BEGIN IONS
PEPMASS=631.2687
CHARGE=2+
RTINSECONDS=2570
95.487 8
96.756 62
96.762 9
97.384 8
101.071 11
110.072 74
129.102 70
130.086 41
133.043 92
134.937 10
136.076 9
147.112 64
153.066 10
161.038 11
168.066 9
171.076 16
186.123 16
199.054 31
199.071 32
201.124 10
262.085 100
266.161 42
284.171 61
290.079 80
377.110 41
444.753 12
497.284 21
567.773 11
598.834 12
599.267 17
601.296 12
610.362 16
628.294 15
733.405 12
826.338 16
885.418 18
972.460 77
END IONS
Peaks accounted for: y1 (147.112), y2 (284.171), y4 (497.284), y5 (610.362), y7 (885.418), y8 (972.460), b2 (290.079), b3 (377.110), y1-H2O (129.102), y1-NH3 (130.086), y2-H2O (266.161), a1 (133.043), a2 (262.085), Imm-H (110.072)
Proposed sequence: C(+57.02)ESC(+57.02)DINVHK (99%)
Modifications: carbamidomethylation on C1 and carbamidomethylation on C4 | Calculated monoisotopic mass: 1260.5227 Da | Precursor mass error: +0.1 ppm | Backbone bonds with an ion: 6 of 9 | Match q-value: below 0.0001 | Order not shown by the fragments: C1-E2, C4-D5, N7-V8

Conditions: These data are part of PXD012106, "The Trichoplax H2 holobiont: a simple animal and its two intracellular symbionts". The sample was taken from Trichoplax sp. H2. Recorded for this sample: material: whole animals. enzyme=trypsin. Instrument used: Q Exactive. Fragmentation used: HCD.